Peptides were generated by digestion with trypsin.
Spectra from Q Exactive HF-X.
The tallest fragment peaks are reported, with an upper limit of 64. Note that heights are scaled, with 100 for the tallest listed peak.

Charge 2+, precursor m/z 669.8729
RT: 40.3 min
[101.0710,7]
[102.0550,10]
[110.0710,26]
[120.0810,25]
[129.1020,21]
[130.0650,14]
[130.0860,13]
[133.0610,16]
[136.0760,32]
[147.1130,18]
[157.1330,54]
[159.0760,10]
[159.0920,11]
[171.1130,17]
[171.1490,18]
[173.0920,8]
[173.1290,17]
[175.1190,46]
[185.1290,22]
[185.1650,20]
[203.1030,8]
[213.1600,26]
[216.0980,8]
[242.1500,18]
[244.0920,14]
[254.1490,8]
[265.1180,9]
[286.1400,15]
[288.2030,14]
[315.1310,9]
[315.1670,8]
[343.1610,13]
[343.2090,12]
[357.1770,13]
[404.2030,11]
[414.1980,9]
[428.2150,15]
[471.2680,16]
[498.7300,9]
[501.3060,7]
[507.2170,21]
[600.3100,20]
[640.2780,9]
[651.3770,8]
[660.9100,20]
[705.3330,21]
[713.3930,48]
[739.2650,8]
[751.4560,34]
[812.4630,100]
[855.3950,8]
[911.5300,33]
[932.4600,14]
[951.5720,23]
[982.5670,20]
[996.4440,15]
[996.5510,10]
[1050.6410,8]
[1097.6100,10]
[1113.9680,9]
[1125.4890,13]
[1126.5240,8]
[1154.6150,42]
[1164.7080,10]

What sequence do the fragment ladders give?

Precursor neutral mass is 1337.731 Da (m/z 669.8729, charge state 2+).

y ions: C-terminus first, starting mass water plus a proton (19.018):
y1 175.1190: +156.1012 = R
y3 343.2090: +168.0900 = tentatively A + P, order unknown
y4 471.2680: +128.0590 = Q
y5 600.3100: +129.0420 = E
y6 713.3930: +113.0830 = L/I
y7 812.4630: +99.0700 = V
y8 911.5300: +99.0670 = V
y9 982.5670: +71.0370 = A
y11 1154.6150: +172.0480 = tentatively D + G, order unknown
Delta mass, final y ion to intact peptide (MH+): 184.12 = tentatively A + L/I, order unknown

b ions read from the N-terminal end; the starting point is a proton (1.007):
b2 185.1290: +184.1217 = tentatively A + L/I, order unknown
b3 242.1500: +57.0210 = G
b4 357.1770: +115.0270 = D
b5 428.2150: +71.0380 = A

That gives <gap 184.1217>GDAVVLEQ<gap 168.0900>R; these steps do not settle the rest. L = Leu or Ile.

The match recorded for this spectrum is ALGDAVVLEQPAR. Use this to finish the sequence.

- AL: calculated 184.121, observed 184.1217
- PA: calculated 168.090, observed 168.0900
Whole peptide: calculated 1337.730 Da, measured 1337.731.

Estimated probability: 99%
Fragment ions:
m/z 101.0710: immonium Q
m/z 102.0550: immonium E
m/z 157.1330: a2
m/z 171.1130: int. LG
m/z 175.1190: y1
m/z 185.1290: b2
m/z 185.1650: int. VL-CO
m/z 213.1600: int. VL
m/z 242.1500: b3
m/z 244.0920: int. GDA
m/z 286.1400: int. LGD
m/z 343.1610: int. GDAV
m/z 343.2090: y3
m/z 357.1770: b4
m/z 428.2150: b5
m/z 471.2680: y4
m/z 600.3100: y5
m/z 713.3930: y6
m/z 812.4630: y7
m/z 911.5300: y8
m/z 982.5670: y9
m/z 1154.6150: y11